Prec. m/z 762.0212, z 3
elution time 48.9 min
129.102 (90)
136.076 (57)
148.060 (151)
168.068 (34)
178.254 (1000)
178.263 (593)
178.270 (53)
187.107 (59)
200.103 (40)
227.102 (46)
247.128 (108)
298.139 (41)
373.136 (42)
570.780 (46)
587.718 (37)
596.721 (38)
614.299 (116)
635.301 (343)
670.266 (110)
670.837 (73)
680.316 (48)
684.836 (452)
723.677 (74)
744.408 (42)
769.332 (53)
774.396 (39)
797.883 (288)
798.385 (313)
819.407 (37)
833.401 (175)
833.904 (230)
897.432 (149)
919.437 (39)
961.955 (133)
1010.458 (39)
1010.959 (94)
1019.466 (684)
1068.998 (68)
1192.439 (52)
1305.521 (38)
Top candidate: RREGDHEFLEVPEAQEDVE, 0.99
Modifications: none
Elemental formula: C96H146N28O37
Calculated monoisotopic mass: 2283.0404 Da
Precursor error: +0.6 ppm
Share of listed intensity explained: 59%
Bonds covered: 10 of 18
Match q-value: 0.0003
Taxon: Homo sapiens
Measured neutral mass: 2283.042 Da
Fragment annotation: 148.060: y1+, 200.103: internal-AQ, 227.102: internal-PE, 247.128: y2+, 298.139: internal-PEA, 373.136: internal-QED, 570.780: b9++, 614.299: b5+, 635.301: b10++, 670.266: internal-PEAQED, 684.836: b11++, 797.883: b13++, 798.385: b13++ M+1, 833.401: b14++, 833.904: b14++ M+1, 897.432: b15++, 961.955: b16++, 1010.959: b17-NH3++, 1019.466: b17++, 1068.998: b18++

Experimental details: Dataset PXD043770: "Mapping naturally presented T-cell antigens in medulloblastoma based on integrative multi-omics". The sample derives from Homo sapiens. Sample details: material: brain tumor tissue; clinical group: medulloblastoma; extract: HLA class II immunoprecipitation (Tü39 and L243). Note that the peptides were measured with no protease digestion. Fragment spectra were generated by HCD and measured on Orbitrap Fusion Lumos.